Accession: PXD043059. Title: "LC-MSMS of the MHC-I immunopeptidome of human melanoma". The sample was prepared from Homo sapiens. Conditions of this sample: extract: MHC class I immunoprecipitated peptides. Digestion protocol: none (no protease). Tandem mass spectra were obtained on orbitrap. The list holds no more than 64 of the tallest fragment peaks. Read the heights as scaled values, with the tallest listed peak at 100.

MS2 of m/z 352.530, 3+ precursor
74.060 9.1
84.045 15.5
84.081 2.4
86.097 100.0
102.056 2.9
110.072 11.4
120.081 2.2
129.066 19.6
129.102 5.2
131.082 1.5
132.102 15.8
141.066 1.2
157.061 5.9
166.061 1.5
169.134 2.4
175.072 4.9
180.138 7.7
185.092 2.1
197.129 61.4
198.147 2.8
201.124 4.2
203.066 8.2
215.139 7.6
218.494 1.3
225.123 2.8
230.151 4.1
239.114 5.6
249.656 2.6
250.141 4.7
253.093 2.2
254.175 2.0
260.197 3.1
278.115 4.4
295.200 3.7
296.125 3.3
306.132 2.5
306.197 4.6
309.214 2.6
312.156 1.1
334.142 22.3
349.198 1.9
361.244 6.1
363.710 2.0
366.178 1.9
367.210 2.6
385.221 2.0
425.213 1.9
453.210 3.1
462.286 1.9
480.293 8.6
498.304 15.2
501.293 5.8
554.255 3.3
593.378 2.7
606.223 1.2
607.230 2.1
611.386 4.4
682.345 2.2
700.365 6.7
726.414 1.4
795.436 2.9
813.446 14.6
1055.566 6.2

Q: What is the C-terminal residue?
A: The residue is leucine or isoleucine (L/I).

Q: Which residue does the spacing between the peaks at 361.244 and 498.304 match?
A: Taking the difference yields 137.060, in agreement with histidine (H), residue mass 137.059.

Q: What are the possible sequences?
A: EISDIHTKL
Est. probability: 99%

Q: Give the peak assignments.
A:
  86.097 Imm-L/I
  132.102 y1
  84.045 Imm-E-H2O
  498.304 y4
  813.446 y7
  110.072 Imm-H
  74.060 Imm-T
  480.293 y4-H2O
  203.066 int(SD)
  215.139 a2
  1055.566 precursor
  361.244 y3
  239.114 int(HT)
  175.072 int(SD-CO)
  306.197 y5++
  611.386 y5
  201.124 int(IS)
  230.151 int(TK)
  260.197 y2
  453.210 int(SDIH)
  102.056 a1
  795.436 y7-H2O
  225.123 b2-H2O
  593.378 y5-H2O
  367.210 int(HTK)
  249.656 y4++
  84.081 Imm-K-NH3
  363.710 y6++
  366.178 int(DIH)
  349.198 int(HTK-H2O)
  726.414 y6
  312.156 b3-H2O

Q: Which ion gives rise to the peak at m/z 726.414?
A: At m/z 726.414 the ion is y6, which denotes the last 6 residues (DIHTKL), charge 1+.

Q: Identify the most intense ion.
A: The annotation at m/z 86.097 is Imm-L/I, which stands for the immonium ion of leucine or isoleucine.

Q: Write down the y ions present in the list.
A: y1, y2, y3, y4, y5, y6 and y7.

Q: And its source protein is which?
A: Serine/threonine-protein kinase TBK1 (TBK1, Q9UHD2), residues 497 to 505.